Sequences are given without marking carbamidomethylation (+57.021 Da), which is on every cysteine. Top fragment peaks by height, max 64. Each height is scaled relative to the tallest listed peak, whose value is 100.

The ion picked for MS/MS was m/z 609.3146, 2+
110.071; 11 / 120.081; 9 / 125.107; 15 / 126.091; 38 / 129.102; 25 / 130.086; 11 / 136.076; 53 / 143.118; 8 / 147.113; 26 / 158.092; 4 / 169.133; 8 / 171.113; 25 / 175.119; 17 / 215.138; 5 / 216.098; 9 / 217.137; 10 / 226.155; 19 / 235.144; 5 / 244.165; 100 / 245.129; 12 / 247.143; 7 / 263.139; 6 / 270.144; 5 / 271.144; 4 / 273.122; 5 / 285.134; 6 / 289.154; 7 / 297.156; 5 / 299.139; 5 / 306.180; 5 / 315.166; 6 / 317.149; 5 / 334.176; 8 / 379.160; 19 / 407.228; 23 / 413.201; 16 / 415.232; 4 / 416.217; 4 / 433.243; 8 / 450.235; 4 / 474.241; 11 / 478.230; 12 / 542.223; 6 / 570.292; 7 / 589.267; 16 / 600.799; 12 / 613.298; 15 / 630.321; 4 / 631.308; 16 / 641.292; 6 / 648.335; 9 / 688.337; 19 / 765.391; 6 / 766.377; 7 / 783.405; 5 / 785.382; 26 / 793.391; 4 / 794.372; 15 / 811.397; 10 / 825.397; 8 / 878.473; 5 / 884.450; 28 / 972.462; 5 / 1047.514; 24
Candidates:
* (ac)-KYVSQYYPK: near certain, 99%
Mods: acetylation on the N-terminus
Elemental formula: C59H84N12O16
Intensity explained: 66%
Observed mass: 1216.615 Da
Labelled peaks: 147.113 -> y1; 244.165 -> y2; 407.228 -> y3; 570.292 -> y4; 785.382 -> y6; 884.450 -> y7; 1047.514 -> y8; 171.113 -> b1; 334.176 -> b2; 433.243 -> b3; 648.335 -> b5; 811.397 -> b6; 129.102 -> y1-H2O; 130.086 -> y1-NH3; 226.155 -> y2-H2O; 317.149 -> b2-NH3; 415.232 -> b3-H2O; 416.217 -> b3-NH3; 630.321 -> b5-H2O; 631.308 -> b5-NH3; 793.391 -> b6-H2O; 794.372 -> b6-NH3; 143.118 -> a1; 306.180 -> a2; 783.405 -> a6; 600.799 -> parent-NH3^2+; 216.098 -> int SQ; 235.144 -> int YV-CO; 263.139 -> int YV; 297.156 -> int VSQ-H2O; 315.166 -> int VSQ; 379.160 -> int SQY; 478.230 -> int YVSQ; 542.223 -> int SQYY; 136.076 -> Imm-Y

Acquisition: Species: Homo sapiens. Sample details: clinical group: histologically normal; time: adult; material: testis; extract: SDS-PAGE gel protein fractionation; method: gel fractionation, LTQ Orbitrap Elite; fraction: 10. Protease: trypsin. The technique used to fragment the peptides was HCD.